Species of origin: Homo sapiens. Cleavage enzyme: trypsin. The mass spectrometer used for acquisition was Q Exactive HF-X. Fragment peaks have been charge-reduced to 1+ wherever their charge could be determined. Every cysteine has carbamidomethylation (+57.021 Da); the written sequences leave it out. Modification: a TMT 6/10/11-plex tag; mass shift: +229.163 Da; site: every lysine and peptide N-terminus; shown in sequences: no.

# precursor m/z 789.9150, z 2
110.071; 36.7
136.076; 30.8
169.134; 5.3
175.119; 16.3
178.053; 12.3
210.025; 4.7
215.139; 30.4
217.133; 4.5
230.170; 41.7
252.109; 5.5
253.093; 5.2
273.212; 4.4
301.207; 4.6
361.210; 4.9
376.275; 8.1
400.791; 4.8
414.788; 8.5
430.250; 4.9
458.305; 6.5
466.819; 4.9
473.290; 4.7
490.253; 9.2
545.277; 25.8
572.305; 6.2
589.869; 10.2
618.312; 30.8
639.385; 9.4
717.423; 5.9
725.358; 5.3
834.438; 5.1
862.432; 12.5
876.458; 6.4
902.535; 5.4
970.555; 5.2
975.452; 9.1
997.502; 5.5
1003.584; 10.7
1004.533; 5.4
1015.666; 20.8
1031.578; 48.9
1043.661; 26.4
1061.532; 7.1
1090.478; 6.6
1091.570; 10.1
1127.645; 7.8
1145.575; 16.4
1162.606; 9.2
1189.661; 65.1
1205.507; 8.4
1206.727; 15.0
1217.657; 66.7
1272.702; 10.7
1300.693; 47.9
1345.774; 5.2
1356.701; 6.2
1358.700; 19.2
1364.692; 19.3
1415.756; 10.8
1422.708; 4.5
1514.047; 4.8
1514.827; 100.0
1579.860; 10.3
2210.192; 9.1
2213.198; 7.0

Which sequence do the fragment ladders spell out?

At charge 2+, a precursor m/z of 789.9150 gives a neutral mass of 1577.815 Da.

We read the b series from the N-terminus, starting from a proton (1.007):
b1 301.207: +300.200 = A with the terminal +229.16
b2 430.250: +129.043 = E
b3 545.277: +115.027 = D
b4 902.535: +357.258 = K(+229.16)
b5 1031.578: +129.043 = E
b6 1217.657: +186.079 = W
b7 1364.692: +147.035 = M(+15.99)
From: last b ion; to: whole peptide (MH+ - H2O); difference: 196.12 = a gap that could be P + V

The steps fix AEDKEWM[Oxidation][196.12], where a mass stands for residues that they leave open.

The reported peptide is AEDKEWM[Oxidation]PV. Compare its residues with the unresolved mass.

196.12 = PV (calculated 196.121)
The peptide's calculated mass is 1577.817 Da.

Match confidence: 99%
Identified fragments: 215.139 y2+; 230.170 whole tag; 273.212 a1+; 301.207 b1+; 430.250 b2+; 545.277 b3+; 902.535 b4+; 970.555 y6-CH4SO+; 1003.584 a5+; 1031.578 b5+; 1189.661 a6+; 1217.657 b6+; 1300.693 b7-CH4SO+; 1364.692 b7+